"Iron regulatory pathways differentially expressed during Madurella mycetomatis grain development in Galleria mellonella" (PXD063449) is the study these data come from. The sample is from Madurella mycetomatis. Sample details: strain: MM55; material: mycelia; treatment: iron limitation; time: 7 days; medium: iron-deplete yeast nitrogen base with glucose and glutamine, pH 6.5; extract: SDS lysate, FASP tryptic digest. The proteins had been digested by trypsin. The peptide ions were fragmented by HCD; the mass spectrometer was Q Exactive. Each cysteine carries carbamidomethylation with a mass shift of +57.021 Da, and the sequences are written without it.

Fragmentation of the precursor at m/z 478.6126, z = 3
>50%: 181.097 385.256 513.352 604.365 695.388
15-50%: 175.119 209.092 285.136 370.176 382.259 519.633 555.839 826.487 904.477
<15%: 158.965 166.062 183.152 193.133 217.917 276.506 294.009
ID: EPPKRPTDKPLR
Certainty: high
Competing matches: none
Modified residues: none; Theoretical neutral mass: 1432.8150 Da; Precursor error: +0.6 ppm; Cleavages seen: 6 of 11; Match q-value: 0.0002; Source protein: Elongation factor 1-alpha (A0A6B9ESN0); Observed mass: 1432.816 Da; Cleavage: one end was not made by the enzyme; Residues the ladder does not order: E1-P2, K4-R5, P6-D8, P10-L11
Matched peaks:
y4: 513.352
y10^2: 604.365
int(PKRPTD): 695.388
y3: 385.256
y1: 175.119
b2-H2O: 209.092
y7: 826.487
y9^2: 555.839
int(PKR): 382.259
y3^2: 193.133